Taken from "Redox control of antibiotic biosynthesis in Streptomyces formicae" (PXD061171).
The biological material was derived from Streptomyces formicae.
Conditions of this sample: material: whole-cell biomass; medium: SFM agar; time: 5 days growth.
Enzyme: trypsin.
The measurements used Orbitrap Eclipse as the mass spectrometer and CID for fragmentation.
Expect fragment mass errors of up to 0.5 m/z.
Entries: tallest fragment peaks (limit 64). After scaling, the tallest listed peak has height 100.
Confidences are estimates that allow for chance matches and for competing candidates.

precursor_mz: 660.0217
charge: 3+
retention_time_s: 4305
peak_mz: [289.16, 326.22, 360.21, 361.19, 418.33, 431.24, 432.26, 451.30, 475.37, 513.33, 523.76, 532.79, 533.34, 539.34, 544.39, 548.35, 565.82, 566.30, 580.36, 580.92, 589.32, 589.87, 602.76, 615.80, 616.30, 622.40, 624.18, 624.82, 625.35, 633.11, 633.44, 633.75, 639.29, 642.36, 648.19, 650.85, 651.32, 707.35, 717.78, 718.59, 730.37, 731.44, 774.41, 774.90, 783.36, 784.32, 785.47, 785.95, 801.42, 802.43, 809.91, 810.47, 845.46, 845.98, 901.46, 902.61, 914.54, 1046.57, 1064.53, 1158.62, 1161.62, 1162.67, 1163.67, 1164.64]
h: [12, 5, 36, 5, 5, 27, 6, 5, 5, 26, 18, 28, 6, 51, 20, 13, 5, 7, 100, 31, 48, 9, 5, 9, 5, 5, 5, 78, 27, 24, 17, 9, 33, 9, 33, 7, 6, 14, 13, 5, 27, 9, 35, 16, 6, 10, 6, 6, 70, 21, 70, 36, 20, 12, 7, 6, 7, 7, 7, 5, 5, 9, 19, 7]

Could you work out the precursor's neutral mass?
M = (m/z − 1.00728) × 3 = 1977.043 Da.

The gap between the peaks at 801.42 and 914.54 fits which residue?
Between the peaks lies a gap of 113.12, matching leucine or isoleucine (L/I), for which the residue mass is 113.08.

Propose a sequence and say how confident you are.
(+304.21)-GLSQGTDTIAADLAANR
Est. probability: 99%

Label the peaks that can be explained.
580.36 b9-H2O++, 624.82 b10++, 801.42 y8, 809.91 b14++, 589.32 b9++, 360.21 y3, 774.41 b13++, 532.79 b8++, 730.37 y7, 431.24 y4, 802.43 y8 13C, 845.46 b15++, 544.39 y5 or b3-H2O, 523.76 b8-H2O++, 717.78 b12++, 289.16 y2, 731.44 y7 13C, 642.36 y6-NH3, 914.54 y9, 1046.57 b8-H2O, 1064.53 b8, 432.26 y4 13C, 651.32 b11-H2O++, 361.19 y3 13C, 475.37 b2, 565.82 y11++

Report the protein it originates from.
5-methyltetrahydropteroyltriglutamate--homocysteine methyltransferase (metE, A0A291QLD3), residues 374 to 390.

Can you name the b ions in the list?
b2, b8, b9, b10, b12, b13, b14 and b15.

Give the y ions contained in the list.
y2, y3, y4, y7, y8, y9 and y11.

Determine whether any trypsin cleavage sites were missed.
Zero missed sites.